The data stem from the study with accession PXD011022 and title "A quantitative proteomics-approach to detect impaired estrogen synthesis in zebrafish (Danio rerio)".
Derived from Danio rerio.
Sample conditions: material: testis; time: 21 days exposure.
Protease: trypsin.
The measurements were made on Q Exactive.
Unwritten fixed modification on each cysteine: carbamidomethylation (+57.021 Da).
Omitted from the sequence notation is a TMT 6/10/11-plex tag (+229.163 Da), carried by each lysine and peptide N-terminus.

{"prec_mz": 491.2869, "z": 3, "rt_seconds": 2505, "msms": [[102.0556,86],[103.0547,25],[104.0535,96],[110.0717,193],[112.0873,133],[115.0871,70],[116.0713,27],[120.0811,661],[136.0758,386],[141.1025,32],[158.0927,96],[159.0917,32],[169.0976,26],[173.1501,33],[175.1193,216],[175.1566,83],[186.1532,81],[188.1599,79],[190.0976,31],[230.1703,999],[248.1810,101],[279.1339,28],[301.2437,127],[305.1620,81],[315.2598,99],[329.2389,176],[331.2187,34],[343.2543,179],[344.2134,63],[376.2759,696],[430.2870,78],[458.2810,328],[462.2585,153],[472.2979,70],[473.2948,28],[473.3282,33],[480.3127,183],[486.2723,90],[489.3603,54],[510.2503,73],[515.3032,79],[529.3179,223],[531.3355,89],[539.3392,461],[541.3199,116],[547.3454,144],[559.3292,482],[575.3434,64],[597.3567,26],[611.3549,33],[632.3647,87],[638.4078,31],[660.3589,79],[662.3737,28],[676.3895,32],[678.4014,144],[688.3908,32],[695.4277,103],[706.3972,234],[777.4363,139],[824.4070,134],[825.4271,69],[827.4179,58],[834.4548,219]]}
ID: VETFAGVYK, 0.99
PTMs: only the fixed ones | Elemental formula: C64[13C]8H112N12[15N]2O18 | Error: -6.7 ppm | Share of listed intensity explained: 61% | Bonds covered: 8 of 8 | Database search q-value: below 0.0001 | Measured neutral mass: 1470.839 Da | Order taken from the database: none
Assigned peaks: 376.2759 (y1+), 539.3392 (y2+), 638.4078 (y3+), 695.4277 (y4+), 329.2389 (b1+), 458.2810 (b2+), 559.3292 (b3+), 706.3972 (b4+), 777.4363 (b5+), 834.4548 (b6+), 678.4014 (y4-NH3+), 541.3199 (b3-H2O+), 688.3908 (b4-H2O+), 301.2437 (a1+), 430.2870 (a2+), 531.3355 (a3+), 102.0556 (imm(E)), 120.0811 (imm(F)), 136.0758 (imm(Y)), 230.1703 (whole tag)